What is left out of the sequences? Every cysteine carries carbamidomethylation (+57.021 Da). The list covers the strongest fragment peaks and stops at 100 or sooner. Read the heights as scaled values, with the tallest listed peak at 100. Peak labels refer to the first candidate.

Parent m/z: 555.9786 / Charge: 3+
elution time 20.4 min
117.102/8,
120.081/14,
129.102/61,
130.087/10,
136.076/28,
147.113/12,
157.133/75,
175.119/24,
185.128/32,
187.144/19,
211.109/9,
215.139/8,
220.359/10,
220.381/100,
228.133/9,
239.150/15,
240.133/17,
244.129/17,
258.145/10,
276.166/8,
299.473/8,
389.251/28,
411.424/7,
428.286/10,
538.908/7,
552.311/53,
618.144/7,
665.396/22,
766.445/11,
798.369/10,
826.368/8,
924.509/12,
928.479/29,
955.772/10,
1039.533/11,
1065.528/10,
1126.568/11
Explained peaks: {"175.12": "y1", "276.17": "y2", "389.25": "y3", "552.31": "y4", "665.40": "y5", "766.45": "y6", "924.51": "y8", "1039.53": "y9", "1126.57": "y10", "185.13": "b2", "157.13": "a2", "187.14": "TL-CO internal", "215.14": "TL internal", "228.13": "VQ internal", "136.08": "imm Y"}
Suggested sequence: AIVQKSDGTTLYLTR
How sure: 99%
Competing matches: none close
Elemental formula: C73H124N20O24
Mass error: +2.5 ppm
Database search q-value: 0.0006
Species: Saccharomyces cerevisiae
Measured neutral mass: 1664.914 Da
Residues the ladder does not order: A1-I2, V3-K5, G8-T9

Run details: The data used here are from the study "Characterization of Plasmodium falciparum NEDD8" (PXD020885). The origin of the sample is Saccharomyces cerevisiae. The peptides come from proteins digested with trypsin. These are HCD spectra acquired on Q Exactive HF.